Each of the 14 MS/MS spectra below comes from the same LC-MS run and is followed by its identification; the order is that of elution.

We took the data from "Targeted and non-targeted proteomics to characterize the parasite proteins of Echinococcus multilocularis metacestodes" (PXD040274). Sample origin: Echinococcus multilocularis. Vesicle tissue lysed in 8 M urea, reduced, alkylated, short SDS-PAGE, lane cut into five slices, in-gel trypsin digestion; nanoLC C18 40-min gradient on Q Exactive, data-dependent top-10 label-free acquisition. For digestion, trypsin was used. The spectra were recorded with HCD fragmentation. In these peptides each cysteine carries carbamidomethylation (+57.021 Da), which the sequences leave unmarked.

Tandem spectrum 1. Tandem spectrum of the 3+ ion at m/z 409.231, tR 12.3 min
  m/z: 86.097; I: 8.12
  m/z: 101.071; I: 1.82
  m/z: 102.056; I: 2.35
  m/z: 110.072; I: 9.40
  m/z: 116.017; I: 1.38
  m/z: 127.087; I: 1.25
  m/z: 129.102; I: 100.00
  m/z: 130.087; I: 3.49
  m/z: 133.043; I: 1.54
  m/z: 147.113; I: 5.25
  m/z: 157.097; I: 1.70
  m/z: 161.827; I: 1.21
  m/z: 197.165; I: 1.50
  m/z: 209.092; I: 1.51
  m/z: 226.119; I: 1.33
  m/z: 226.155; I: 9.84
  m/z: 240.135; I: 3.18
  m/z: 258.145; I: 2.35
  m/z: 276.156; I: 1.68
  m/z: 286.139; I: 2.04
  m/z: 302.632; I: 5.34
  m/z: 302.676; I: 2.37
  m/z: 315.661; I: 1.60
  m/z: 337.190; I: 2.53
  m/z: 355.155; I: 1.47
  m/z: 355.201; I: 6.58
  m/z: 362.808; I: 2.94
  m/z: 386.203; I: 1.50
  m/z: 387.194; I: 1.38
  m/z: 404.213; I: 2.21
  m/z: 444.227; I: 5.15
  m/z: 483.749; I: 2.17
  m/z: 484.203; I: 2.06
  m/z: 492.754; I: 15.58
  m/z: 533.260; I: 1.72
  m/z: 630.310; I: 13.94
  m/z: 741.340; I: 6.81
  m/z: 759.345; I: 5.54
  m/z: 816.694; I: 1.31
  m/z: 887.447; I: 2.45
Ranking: {"LKPKEPEQEK": "99%"}
Organism: Echinococcus multilocularis
Peak assignments:
  86.097 imm L/I
  101.071 imm Q
  102.056 imm E
  129.102 y1-H2O
  130.087 y1-NH3
  147.113 y1
  258.145 y2-H2O
  276.156 y2
  315.661 y5^2
  337.190 internal-PKE-H2O
  355.201 internal-PKE
  386.203 y3-H2O
  404.213 y3
  444.227 y7^2
  483.749 y8-H2O^2
  484.203 internal-EPEQ
  492.754 y8^2
  533.260 y4
  630.310 y5
  741.340 y6-H2O
  759.345 y6
  887.447 y7

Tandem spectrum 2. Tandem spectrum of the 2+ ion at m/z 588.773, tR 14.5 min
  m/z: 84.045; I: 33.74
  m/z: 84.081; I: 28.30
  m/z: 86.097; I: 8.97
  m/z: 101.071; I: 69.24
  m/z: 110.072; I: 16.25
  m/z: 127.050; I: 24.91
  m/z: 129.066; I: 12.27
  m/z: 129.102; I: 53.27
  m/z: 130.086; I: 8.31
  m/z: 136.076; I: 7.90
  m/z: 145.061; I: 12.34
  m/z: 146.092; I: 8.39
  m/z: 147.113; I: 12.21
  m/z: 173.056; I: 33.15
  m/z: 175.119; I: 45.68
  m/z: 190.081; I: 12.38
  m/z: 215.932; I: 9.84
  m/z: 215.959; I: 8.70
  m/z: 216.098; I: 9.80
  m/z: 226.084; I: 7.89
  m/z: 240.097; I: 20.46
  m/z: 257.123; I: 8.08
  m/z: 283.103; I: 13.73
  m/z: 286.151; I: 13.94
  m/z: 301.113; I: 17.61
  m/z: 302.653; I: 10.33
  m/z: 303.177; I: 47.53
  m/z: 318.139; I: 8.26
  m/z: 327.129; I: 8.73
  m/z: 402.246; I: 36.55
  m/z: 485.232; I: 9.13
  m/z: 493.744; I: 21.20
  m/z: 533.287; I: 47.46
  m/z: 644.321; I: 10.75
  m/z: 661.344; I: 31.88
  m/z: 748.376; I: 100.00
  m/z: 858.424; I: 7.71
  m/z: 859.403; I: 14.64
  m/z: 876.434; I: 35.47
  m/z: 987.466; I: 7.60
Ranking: {"GDQQSQMVQR": "99%"}
Organism: Echinococcus multilocularis
Peak assignments:
  84.045 imm Q-NH3
  101.071 imm Q
  145.061 a2
  173.056 b2
  175.119 y1
  216.098 internal-QS
  257.123 internal-QQ
  283.103 b3-H2O
  286.151 y2-NH3
  301.113 b3
  303.177 y2
  402.246 y3
  493.744 y8-H2O^2
  533.287 y4
  644.321 y5-NH3
  661.344 y5
  748.376 y6
  858.424 y7-H2O
  859.403 y7-NH3
  876.434 y7
  987.466 y8-NH3

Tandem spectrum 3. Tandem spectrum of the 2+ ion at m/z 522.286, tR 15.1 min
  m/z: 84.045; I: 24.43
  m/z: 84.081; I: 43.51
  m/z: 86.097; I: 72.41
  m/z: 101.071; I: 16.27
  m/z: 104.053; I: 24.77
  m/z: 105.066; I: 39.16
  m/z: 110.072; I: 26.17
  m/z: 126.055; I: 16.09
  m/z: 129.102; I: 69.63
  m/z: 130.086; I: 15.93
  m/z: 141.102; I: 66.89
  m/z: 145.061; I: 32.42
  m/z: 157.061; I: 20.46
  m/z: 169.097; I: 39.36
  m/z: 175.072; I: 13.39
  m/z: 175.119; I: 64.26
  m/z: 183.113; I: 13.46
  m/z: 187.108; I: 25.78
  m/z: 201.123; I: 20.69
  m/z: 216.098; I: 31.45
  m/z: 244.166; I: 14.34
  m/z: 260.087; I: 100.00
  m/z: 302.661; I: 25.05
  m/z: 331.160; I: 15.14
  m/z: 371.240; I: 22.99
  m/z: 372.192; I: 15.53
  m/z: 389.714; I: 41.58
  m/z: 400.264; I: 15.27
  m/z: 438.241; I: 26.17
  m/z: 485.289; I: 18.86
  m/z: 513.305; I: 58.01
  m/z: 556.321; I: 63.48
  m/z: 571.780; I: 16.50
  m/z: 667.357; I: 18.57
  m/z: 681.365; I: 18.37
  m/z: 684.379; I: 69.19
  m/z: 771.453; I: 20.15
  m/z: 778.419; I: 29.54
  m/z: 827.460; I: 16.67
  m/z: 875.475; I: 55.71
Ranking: {"APPPPQPSPR": "90%"}
Organism: Echinococcus multilocularis
Peak assignments:
  84.045 imm Q-NH3
  101.071 imm Q
  141.102 a2
  169.097 b2
  175.119 y1
  389.714 y7^2
  438.241 y8^2
  667.357 b7-H2O
  681.365 y6
  778.419 y7
  875.475 y8

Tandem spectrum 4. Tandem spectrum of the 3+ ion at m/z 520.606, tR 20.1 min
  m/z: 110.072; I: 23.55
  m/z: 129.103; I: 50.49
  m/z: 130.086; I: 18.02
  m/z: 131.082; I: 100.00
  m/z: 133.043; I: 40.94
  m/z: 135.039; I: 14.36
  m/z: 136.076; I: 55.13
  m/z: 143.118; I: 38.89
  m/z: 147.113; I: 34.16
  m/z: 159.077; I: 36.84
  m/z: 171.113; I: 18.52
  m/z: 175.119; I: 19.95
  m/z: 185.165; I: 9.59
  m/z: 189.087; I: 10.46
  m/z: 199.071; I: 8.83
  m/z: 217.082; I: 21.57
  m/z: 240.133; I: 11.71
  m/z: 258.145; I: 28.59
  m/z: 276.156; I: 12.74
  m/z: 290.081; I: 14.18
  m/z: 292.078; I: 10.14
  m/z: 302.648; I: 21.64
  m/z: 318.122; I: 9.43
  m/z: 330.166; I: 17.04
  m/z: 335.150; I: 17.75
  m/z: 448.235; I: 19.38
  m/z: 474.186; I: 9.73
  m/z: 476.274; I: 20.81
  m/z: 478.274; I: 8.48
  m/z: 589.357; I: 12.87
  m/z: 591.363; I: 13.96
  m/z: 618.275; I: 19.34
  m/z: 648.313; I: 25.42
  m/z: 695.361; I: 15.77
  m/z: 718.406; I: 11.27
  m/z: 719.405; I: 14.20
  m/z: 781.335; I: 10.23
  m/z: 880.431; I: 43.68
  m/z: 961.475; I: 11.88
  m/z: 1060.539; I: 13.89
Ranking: {"VASEIVEHYEKQK": "99%"}
Organism: Echinococcus multilocularis
Peak assignments:
  110.072 imm H
  129.103 y1-H2O
  130.086 y1-NH3
  136.076 imm Y
  143.118 a2
  147.113 y1
  171.113 b2
  240.133 b3-H2O
  258.145 b3
  330.166 internal-SEI
  961.475 y7
  1060.539 y8
Likely interfering peptide: KETSGDYEEALCR [z=3] - y1 175.119, y2 335.150, y3 448.235, b6 618.275, y5 648.313, b7 781.335

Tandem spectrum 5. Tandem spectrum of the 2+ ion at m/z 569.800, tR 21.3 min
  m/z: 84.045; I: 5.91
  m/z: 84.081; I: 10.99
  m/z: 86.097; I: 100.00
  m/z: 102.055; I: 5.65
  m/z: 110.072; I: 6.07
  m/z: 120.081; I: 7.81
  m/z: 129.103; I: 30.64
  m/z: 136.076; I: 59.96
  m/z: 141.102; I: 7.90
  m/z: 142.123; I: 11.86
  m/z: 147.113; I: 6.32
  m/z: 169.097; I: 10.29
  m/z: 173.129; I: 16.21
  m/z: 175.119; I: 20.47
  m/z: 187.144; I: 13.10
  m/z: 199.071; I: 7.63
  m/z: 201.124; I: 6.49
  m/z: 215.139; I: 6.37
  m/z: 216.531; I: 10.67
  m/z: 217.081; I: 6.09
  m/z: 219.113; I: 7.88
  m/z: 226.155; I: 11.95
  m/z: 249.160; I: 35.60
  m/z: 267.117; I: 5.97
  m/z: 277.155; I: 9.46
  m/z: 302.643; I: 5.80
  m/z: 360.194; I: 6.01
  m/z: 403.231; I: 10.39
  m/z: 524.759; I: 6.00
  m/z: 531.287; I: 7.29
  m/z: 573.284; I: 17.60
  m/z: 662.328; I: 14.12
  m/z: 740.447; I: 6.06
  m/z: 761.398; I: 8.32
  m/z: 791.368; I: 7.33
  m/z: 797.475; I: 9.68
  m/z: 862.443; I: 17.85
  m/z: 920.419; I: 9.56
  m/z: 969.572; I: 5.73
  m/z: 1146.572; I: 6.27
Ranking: {"IYTVMNQAAK": "99%"}
Organism: Echinococcus multilocularis
Peak assignments:
  84.045 imm Q-NH3
  84.081 imm K-NH3
  86.097 imm L/I
  129.103 y1-H2O
  136.076 imm Y
  147.113 y1
  201.124 y2-NH3
  249.160 a2
  277.155 b2
  360.194 b3-H2O
  531.287 y5
  662.328 y6
  761.398 y7
  862.443 y8

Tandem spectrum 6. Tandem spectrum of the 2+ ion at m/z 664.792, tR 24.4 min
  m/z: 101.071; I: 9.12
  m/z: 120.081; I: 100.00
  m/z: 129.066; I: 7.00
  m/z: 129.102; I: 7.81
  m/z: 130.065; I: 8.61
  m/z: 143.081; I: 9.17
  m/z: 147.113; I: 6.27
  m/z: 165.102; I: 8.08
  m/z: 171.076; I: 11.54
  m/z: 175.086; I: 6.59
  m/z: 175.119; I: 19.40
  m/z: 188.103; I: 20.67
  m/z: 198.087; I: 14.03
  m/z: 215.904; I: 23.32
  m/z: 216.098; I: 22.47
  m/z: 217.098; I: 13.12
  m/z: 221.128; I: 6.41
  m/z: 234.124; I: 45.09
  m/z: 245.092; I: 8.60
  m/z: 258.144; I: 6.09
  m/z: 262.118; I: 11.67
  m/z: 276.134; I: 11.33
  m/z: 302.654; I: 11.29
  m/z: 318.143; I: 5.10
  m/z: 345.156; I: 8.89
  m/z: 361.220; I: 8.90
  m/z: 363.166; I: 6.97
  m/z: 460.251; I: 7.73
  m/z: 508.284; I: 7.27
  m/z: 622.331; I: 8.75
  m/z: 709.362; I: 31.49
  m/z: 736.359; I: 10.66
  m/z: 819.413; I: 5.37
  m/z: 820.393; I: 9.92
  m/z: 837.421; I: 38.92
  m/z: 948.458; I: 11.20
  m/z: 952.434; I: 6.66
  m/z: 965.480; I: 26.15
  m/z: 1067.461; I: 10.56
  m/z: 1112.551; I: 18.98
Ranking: {"NFDSEFENAQK": "99%"}
Peak assignments:
  101.071 imm Q
  120.081 imm F
  129.102 y1-H2O
  147.113 y1
  234.124 a2
  245.092 b2-NH3
  258.144 y2-NH3
  262.118 b2
  460.251 y4
  736.359 y6
  952.434 y8
  1067.461 y9
Likely interfering peptide: NTFQQSNFSVR [z=2] - y1 175.119, b2 216.098, y3 361.220, b3 363.166, y4 508.284, y5 622.331, y6 709.362, y7 837.421, y8 965.480, y9 1112.551

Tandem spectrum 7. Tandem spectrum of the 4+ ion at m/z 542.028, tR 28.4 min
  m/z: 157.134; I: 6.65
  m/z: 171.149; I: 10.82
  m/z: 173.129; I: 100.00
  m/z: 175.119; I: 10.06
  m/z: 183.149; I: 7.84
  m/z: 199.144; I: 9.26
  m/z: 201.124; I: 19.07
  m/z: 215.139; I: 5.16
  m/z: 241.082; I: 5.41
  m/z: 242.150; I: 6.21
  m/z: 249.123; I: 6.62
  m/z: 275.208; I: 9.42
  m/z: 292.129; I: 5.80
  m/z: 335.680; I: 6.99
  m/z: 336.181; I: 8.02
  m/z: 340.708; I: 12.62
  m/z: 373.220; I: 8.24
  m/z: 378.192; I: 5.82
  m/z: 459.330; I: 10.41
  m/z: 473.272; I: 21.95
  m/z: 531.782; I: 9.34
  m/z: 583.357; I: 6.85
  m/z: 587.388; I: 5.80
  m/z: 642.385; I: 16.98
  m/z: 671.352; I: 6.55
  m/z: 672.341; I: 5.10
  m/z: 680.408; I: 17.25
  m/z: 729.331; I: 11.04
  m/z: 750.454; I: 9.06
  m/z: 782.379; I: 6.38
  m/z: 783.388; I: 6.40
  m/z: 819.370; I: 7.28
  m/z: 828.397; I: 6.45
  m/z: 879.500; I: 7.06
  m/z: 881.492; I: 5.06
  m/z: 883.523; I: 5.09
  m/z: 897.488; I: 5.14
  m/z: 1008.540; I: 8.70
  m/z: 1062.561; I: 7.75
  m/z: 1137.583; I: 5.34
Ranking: {"SLTSQHFQVEEEYQALKK": "90%"}
Organism: Echinococcus multilocularis
Peak assignments:
  173.129 a2
  201.124 b2
  215.139 internal-LT
  275.208 y2
  292.129 internal-YQ
  459.330 y4
  587.388 y5
  750.454 y6
  783.388 b7-H2O
  879.500 y7
  1008.540 y8
  1137.583 y9

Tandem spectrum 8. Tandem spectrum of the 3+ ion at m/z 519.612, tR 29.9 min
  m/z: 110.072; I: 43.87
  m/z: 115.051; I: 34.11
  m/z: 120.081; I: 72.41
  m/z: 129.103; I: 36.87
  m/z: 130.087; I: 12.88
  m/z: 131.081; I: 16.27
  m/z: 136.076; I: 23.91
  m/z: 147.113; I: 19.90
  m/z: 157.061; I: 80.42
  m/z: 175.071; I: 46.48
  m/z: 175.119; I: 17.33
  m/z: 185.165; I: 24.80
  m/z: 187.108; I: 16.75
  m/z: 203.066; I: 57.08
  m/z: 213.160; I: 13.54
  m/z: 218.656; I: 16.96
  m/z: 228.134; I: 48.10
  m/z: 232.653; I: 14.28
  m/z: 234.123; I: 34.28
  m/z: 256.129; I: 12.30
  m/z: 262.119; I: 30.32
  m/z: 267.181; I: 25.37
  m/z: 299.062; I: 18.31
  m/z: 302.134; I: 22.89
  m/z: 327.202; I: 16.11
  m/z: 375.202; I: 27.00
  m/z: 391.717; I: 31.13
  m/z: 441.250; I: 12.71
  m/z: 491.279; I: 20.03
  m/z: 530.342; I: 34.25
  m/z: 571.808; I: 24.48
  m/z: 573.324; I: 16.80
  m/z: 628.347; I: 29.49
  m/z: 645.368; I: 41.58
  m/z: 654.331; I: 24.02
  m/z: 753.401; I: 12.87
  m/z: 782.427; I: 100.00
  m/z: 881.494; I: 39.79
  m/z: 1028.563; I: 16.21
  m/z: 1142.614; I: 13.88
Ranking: {"SDVLNFVHDNLRK": "99%"}
Organism: Echinococcus multilocularis
Peak assignments:
  110.072 imm H
  120.081 imm F
  129.103 y1-H2O
  130.087 y1-NH3
  147.113 y1
  175.071 a2
  185.165 internal-VL-CO
  203.066 b2
  213.160 internal-VL
  228.134 internal-LN
  234.123 internal-NF-CO
  262.119 internal-NF
  302.134 b3
  327.202 internal-VLN
  375.202 internal-LNF
  391.717 y6^2
  441.250 y7^2
  530.342 y4
  571.808 y9^2
  628.347 y10^2
  645.368 y5
  782.427 y6
  881.494 y7
  1028.563 y8
  1142.614 y9

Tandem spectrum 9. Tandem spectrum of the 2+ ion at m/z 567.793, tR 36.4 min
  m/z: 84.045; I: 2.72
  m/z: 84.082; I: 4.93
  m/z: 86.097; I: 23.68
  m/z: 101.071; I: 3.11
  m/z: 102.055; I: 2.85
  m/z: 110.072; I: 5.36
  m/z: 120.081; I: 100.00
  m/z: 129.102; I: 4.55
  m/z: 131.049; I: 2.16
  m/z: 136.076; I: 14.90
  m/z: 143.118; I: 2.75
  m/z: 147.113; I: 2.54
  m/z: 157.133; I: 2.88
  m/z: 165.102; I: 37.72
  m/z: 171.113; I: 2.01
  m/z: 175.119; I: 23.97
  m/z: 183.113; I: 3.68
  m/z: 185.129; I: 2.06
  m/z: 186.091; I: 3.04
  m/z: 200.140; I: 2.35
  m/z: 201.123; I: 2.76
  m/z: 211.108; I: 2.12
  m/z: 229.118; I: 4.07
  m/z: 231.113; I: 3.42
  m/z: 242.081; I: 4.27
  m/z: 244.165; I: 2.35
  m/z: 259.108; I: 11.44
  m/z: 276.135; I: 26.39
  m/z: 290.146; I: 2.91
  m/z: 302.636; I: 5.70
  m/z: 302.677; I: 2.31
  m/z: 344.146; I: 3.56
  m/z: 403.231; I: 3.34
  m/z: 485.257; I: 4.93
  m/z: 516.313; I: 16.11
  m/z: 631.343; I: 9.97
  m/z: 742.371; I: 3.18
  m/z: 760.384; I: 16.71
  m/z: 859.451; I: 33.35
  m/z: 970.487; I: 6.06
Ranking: {"FQVEDLLDR": "99%"}
Organism: Echinococcus multilocularis
Peak assignments:
  84.045 imm E-H2O
  86.097 imm L/I
  101.071 imm Q
  102.055 imm E
  120.081 imm F
  175.119 y1
  201.123 internal-VE-CO
  211.108 internal-VE-H2O
  229.118 internal-VE
  259.108 b2-NH3
  276.135 b2
  290.146 y2
  344.146 internal-VED
  403.231 y3
  485.257 y8-H2O^2
  516.313 y4
  631.343 y5
  742.371 y6-H2O
  760.384 y6
  859.451 y7
  970.487 y8-NH3

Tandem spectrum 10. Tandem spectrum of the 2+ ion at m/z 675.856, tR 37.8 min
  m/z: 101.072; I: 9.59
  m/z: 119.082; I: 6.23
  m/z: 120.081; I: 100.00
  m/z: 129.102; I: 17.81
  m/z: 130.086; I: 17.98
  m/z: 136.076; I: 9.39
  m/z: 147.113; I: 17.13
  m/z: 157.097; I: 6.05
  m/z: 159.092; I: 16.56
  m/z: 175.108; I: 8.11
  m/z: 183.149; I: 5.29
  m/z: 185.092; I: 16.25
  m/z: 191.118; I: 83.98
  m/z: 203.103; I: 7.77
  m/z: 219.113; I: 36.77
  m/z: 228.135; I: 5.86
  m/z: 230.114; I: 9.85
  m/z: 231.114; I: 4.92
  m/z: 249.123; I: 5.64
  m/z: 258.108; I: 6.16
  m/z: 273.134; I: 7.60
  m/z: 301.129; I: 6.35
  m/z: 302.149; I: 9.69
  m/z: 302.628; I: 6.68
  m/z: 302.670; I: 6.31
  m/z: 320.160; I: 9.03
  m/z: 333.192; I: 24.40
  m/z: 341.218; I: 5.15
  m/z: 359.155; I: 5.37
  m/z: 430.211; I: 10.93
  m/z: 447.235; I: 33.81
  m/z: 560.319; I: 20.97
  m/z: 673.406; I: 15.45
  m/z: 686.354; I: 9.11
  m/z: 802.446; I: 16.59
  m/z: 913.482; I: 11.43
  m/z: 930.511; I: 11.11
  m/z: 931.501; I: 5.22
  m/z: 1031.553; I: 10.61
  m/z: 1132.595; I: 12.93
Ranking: {"AFTTQELLNWK": "99%"}
Organism: Echinococcus multilocularis
Peak assignments:
  101.072 imm Q
  120.081 imm F
  129.102 y1-H2O
  130.086 y1-NH3
  147.113 y1
  159.092 imm W
  175.108 internal-TT-CO
  185.092 internal-TT-H2O
  191.118 a2
  203.103 internal-TT
  219.113 b2
  228.135 internal-LN
  230.114 internal-TQ
  231.114 internal-FT-H2O
  249.123 internal-FT
  258.108 internal-QE
  273.134 internal-NW-CO
  301.129 internal-NW
  302.149 b3-H2O
  320.160 b3
  333.192 y2
  341.218 internal-LLN
  359.155 internal-TQE
  430.211 y3-NH3
  447.235 y3
  560.319 y4
  673.406 y5
  802.446 y6
  913.482 y7-NH3
  930.511 y7
  1031.553 y8
  1132.595 y9

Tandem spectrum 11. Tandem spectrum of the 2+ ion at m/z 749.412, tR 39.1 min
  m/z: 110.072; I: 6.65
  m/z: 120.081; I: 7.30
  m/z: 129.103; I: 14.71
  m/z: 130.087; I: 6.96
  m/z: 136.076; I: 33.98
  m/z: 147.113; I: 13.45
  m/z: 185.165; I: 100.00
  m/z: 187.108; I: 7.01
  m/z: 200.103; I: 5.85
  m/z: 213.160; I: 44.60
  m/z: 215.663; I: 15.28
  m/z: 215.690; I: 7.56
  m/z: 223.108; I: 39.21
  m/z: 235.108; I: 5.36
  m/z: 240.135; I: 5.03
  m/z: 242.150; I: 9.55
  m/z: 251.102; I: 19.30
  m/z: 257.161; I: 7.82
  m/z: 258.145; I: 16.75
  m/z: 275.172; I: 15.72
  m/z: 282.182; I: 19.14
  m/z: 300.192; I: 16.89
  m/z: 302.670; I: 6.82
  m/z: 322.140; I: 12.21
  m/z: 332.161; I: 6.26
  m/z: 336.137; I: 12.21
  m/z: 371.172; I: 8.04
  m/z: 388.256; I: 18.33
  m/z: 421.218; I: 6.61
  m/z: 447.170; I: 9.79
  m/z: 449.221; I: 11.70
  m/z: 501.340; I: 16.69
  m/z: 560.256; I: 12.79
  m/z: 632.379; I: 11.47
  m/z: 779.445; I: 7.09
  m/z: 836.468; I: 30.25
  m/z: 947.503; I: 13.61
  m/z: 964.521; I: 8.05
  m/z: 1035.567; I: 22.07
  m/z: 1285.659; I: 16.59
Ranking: {"IVSYAQGFMLLQK": "99%"}
Organism: Echinococcus multilocularis
Peak assignments:
  120.081 imm F
  129.103 y1-H2O
  130.087 y1-NH3
  136.076 imm Y
  147.113 y1
  185.165 a2
  187.108 internal-VS
  200.103 internal-AQ
  213.160 b2
  223.108 internal-SY-CO
  235.108 internal-YA
  242.150 internal-LQ
  251.102 internal-SY
  257.161 y2-H2O
  258.145 y2-NH3
  275.172 y2
  282.182 b3-H2O
  300.192 b3
  322.140 internal-SYA
  336.137 internal-GFM
  388.256 y3
  449.221 internal-GFML
  501.340 y4
  632.379 y5
  779.445 y6
  836.468 y7
  947.503 y8-NH3
  964.521 y8
  1035.567 y9
  1285.659 y11

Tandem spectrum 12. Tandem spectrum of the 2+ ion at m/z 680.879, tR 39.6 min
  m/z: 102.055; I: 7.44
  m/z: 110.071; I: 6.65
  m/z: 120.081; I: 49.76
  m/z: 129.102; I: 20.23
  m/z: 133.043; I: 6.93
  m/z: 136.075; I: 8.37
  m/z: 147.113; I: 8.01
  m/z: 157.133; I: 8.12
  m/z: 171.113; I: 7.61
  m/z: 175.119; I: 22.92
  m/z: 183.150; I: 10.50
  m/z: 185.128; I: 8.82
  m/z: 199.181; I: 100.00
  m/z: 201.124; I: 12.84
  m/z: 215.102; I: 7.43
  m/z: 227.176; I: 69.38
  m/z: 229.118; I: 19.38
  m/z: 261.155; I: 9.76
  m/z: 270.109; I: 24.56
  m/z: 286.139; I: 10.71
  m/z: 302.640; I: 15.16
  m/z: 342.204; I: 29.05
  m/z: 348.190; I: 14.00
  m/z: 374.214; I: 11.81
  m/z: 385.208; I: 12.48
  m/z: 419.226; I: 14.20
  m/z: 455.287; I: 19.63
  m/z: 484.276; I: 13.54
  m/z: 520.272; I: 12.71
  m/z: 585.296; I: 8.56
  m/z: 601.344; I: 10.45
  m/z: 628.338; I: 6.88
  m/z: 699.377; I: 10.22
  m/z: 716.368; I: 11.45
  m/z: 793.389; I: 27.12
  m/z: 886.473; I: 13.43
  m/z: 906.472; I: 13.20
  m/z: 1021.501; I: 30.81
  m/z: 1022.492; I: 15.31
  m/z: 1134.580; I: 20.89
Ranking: {"LLIDILCTASNK": "99%"}
Organism: Echinococcus multilocularis
Peak assignments:
  129.102 y1-H2O
  133.043 imm C(cam)
  147.113 y1
  199.181 a2
  201.124 internal-ID-CO
  227.176 b2
  229.118 internal-ID
  261.155 y2
  342.204 internal-LID
  348.190 y3
  419.226 y4
  455.287 b4
  520.272 y5
  793.389 y7
  906.472 y8
  1021.501 y9
  1134.580 y10

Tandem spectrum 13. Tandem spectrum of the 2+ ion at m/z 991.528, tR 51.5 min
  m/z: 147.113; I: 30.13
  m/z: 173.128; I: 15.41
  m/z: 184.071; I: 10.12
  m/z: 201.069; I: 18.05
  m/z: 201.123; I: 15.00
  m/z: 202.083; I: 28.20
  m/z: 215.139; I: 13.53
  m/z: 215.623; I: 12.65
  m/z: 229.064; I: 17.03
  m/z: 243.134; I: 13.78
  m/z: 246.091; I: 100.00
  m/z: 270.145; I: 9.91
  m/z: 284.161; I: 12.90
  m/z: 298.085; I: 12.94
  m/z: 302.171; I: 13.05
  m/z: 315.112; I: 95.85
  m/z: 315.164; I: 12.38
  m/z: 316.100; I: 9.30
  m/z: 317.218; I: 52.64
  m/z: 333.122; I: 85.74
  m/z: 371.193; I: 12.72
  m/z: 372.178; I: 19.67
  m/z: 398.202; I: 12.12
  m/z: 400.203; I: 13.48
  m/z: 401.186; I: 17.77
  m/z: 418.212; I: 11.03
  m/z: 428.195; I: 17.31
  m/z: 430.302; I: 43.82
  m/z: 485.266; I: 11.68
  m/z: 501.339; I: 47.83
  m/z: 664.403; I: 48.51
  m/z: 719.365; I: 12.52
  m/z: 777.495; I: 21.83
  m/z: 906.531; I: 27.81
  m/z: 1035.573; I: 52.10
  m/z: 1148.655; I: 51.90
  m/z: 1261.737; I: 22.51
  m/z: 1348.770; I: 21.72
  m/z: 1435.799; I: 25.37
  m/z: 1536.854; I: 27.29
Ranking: {"MNSLTSSLLEEIYALGLK": "99%"}
Organism: Echinococcus multilocularis
Peak assignments:
  147.113 y1
  173.128 internal-SL-CO
  184.071 internal-NS-H2O
  201.123 internal-SL
  202.083 internal-NS
  215.139 internal-LT
  229.064 b2-NH3
  243.134 internal-LE
  246.091 b2
  284.161 internal-SLT-H2O
  302.171 internal-SLT
  315.112 b3-H2O
  315.164 internal-NSL
  316.100 b3-NH3
  317.218 y3
  333.122 b3
  372.178 internal-LEE
  428.195 b4-H2O
  430.302 y4
  501.339 y5
  664.403 y6
  906.531 y8
  1035.573 y9
  1148.655 y10
  1261.737 y11
  1348.770 y12
  1435.799 y13
  1536.854 y14

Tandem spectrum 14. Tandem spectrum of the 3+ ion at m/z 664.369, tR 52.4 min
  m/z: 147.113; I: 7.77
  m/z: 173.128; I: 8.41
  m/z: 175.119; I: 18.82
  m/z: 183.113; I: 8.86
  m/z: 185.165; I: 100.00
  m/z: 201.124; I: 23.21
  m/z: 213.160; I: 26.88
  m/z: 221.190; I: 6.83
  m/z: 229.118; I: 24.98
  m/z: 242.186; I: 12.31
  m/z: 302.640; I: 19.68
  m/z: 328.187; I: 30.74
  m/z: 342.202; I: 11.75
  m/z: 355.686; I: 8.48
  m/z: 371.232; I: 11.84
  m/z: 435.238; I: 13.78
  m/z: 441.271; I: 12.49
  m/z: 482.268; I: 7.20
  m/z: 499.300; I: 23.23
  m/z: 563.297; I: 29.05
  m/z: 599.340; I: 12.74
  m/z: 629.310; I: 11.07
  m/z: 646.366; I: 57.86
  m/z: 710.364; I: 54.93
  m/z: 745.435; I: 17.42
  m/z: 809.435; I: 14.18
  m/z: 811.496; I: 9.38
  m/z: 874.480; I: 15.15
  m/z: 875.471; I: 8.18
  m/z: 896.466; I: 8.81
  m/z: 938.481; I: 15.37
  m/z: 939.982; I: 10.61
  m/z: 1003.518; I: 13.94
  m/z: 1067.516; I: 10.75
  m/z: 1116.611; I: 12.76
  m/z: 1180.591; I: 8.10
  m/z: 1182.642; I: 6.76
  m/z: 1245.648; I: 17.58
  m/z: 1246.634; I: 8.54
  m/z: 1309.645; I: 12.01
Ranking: {"LVDLLKELEEVFQM(ox)LR": "99%"}
Peak assignments:
  175.119 y1
  185.165 a2
  201.124 internal-DL-CO
  213.160 b2
  229.118 internal-DL
  242.186 internal-LK
  328.187 b3
  342.202 internal-DLL
  355.686 y5^2
  435.238 y3
  441.271 b4
  499.300 y4-CH4SO
  563.297 y4
  646.366 y5-CH4SO
  710.364 y5
  745.435 y6-CH4SO
  809.435 y6
  811.496 b7
  874.480 y7-CH4SO
  938.481 y7
  1003.518 y8-CH4SO
  1067.516 y8
  1116.611 y9-CH4SO
  1245.648 y10-CH4SO
  1309.645 y10